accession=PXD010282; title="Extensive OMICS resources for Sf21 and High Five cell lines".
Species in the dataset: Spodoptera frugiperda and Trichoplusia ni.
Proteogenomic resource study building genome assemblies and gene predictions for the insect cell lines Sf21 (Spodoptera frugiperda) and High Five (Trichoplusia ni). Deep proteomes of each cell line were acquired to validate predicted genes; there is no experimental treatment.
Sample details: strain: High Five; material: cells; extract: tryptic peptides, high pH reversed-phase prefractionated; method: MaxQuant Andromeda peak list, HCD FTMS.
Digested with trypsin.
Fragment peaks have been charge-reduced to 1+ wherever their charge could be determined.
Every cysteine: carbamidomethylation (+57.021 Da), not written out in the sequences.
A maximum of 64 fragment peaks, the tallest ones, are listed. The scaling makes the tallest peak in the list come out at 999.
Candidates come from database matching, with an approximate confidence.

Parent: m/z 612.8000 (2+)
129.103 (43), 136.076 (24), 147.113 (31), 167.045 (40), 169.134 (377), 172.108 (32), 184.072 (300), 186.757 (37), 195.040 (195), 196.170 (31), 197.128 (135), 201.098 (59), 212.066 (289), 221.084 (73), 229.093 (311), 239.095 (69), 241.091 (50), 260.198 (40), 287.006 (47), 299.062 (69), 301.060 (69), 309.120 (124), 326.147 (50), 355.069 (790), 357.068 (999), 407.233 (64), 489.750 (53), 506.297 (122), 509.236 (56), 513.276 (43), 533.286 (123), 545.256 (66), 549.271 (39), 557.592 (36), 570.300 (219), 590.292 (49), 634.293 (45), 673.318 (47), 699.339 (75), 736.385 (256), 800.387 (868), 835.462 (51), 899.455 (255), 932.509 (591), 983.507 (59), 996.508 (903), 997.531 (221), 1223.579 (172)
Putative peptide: NNPVTEYM[+15.9949]IK
Conf.: 99%
Calculated mass: 1223.5856 Da
Backbone bonds with an ion: 8 of 9
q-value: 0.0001
Precursor neutral mass: 1223.585 Da
Residues whose order the peaks leave open: none
Fragment assignments: 147.113 [y(1)+], 260.198 [y(2)+], 407.233 [y(3)+], 570.300 [y(4)+], 699.339 [y(5)+], 800.387 [y(6)+], 899.455 [y(7)+], 996.508 [y(8)+], 229.093 [b(2)+], 326.147 [b(3)+], 129.103 [y(1)-H2O+], 506.297 [y(4)-CH4SO+], 736.385 [y(6)-CH4SO+], 835.462 [y(7)-CH4SO+], 932.509 [y(8)-CH4SO+], 489.750 [y(8)-H2O++], 212.066 [b(2)-NH3+], 309.120 [b(3)-NH3+], 509.236 [b(5)-NH3+], 201.098 [a(2)+], 136.076 [imm(Y)]